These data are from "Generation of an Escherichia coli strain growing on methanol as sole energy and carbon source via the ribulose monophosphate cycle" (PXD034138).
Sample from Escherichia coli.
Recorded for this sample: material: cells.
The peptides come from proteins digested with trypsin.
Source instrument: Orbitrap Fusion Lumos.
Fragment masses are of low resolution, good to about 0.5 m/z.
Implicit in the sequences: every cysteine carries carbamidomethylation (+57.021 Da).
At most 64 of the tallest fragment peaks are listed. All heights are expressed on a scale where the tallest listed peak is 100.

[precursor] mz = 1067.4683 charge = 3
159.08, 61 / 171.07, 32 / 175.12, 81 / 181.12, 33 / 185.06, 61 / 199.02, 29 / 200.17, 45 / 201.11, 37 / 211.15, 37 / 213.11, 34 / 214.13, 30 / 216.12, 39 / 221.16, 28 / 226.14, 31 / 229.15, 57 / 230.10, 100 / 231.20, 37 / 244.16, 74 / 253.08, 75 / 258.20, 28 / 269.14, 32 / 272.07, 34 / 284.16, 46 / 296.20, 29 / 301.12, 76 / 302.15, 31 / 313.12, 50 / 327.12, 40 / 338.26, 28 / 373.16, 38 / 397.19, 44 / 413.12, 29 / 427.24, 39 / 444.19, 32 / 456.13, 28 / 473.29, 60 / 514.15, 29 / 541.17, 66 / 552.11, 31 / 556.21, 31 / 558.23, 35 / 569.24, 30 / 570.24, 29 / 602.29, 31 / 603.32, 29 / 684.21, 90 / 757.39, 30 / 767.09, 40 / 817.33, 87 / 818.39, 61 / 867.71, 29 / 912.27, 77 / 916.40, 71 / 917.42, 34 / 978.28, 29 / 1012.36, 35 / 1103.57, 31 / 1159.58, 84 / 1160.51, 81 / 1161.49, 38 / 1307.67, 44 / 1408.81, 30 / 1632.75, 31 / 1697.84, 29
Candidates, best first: {"NDAMHDPMVNESYCETFGWVSKENLAR": 0.90}
Modifications: only the fixed ones | Formula: C136H202N38O46S3 | Bonds covered: 11 of 26 | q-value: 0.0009 | Observed mass: 3199.383 Da
Ions assigned: imm W = 159.08 | y1 = 175.12 | b2 = 230.10 | b3 = 301.12 | y4 = 473.29 | b5 = 569.24 | y5 = 602.29 | b6 = 684.21 | y7 = 817.33 | b8 = 912.27 | y8 = 916.40 | y8+i = 917.42 | y10 = 1159.58